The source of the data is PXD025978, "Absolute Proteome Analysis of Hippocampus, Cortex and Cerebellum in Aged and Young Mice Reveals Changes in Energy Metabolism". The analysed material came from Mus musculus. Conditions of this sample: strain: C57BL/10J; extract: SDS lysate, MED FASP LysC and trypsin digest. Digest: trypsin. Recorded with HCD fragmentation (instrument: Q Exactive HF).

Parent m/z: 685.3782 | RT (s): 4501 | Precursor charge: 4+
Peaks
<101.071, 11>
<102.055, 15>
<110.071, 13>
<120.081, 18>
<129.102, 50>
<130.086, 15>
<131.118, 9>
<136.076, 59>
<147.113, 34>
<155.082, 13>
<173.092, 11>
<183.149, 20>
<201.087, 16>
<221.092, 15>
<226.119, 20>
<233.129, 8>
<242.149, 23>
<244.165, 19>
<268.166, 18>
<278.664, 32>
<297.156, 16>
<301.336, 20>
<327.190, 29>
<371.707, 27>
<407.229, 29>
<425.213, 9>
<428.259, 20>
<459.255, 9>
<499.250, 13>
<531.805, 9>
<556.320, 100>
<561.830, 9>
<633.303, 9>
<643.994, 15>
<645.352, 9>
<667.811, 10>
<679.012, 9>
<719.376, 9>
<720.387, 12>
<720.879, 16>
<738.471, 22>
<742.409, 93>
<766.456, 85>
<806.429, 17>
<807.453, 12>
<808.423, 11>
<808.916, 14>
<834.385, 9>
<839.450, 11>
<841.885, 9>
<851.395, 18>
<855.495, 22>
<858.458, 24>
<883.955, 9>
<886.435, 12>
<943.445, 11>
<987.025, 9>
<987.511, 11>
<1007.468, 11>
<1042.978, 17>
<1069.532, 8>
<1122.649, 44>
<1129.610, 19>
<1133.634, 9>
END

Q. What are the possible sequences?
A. RATVQPLPQAAGPSNQPGLLPSVSQPK, very strong

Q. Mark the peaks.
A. 101.071: imm(Q) | 129.102: y1-H2O | 130.086: y1-NH3 | 147.113: y1 | 155.082: GP internal | 173.092: AT internal | 226.119: QP internal | 244.165: y2 | 268.166: PGL internal | 278.664: b5++ | 297.156: PQA internal | 327.190: b6++ | 371.707: y7++ | 425.213: PQAAG internal | 428.259: b4 | 459.255: y4 | 499.250: PSVSQ internal | 531.805: b10++ | 556.320: b5 | 561.830: y11++ | 645.352: y6 | 742.409: y7 | 766.456: b7 | 855.495: y8 | 987.025: y20++ | 1122.649: y11 | 1133.634: b11